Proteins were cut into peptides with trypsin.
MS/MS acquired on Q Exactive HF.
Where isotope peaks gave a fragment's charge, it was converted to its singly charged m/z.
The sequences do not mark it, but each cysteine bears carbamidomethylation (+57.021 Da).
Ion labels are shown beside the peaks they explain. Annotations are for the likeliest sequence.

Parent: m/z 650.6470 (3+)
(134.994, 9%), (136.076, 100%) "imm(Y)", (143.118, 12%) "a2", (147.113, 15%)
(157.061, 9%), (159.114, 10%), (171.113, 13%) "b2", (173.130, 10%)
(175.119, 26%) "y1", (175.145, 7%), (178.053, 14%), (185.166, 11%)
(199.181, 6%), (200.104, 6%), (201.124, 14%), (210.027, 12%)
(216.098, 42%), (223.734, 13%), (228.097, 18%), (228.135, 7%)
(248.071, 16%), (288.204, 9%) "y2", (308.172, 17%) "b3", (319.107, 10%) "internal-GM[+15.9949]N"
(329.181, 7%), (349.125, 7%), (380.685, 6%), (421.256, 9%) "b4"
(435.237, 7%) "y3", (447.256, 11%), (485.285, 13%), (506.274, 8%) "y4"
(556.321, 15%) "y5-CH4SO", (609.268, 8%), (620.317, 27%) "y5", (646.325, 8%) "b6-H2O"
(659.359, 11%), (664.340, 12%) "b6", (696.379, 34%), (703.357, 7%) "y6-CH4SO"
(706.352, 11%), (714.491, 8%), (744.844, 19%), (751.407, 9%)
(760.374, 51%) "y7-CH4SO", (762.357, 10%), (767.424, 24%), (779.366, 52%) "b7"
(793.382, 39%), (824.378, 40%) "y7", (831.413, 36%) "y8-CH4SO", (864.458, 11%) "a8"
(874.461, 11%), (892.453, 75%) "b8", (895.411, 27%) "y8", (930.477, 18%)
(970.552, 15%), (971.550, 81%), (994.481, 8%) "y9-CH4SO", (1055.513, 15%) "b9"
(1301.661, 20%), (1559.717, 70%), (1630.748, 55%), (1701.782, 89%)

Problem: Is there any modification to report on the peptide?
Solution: Yes: oxidation on M12 and oxidation on M15.

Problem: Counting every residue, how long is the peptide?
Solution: Length: 17 residues.

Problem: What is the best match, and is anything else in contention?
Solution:
#1 GLHLNEDIYAGM[+15.9949]NAM[+15.9949]LR (confidence 0.99)

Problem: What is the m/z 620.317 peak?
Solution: The peak at m/z 620.317 is the ion y5, which here means the last 5 residues (NAMLR), charge 1+.

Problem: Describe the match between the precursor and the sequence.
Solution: The error is +2.9 ppm relative to the theoretical m/z of 650.6451.

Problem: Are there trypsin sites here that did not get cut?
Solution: The peptide contains none.